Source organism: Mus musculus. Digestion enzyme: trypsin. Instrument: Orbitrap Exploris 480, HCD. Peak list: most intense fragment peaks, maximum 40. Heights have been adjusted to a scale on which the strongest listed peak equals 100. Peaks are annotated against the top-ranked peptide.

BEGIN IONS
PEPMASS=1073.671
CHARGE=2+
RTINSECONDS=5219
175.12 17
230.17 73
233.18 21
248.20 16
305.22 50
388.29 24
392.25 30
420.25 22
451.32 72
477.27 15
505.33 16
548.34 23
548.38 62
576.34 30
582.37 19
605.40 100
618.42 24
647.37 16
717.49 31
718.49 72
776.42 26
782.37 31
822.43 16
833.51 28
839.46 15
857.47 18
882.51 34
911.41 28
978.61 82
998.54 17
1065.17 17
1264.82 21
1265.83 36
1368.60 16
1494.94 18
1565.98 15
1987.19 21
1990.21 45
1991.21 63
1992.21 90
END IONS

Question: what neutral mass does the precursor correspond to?
By the relation M = (m/z − 1.00728) × 2, M is 2145.327 Da.

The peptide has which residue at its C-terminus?
K (lysine).

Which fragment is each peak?
cleaved tag 305.22
b1 392.25
y1 451.32
b2 505.33
y2 582.37
b3 618.42
b4 717.49
y5 882.51
b6 1264.82

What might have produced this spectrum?
[TMTpro]-SILVK[TMTpro]DTQAMK[TMTpro] [99%]

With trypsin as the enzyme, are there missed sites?
Count: 1. Location: after K5.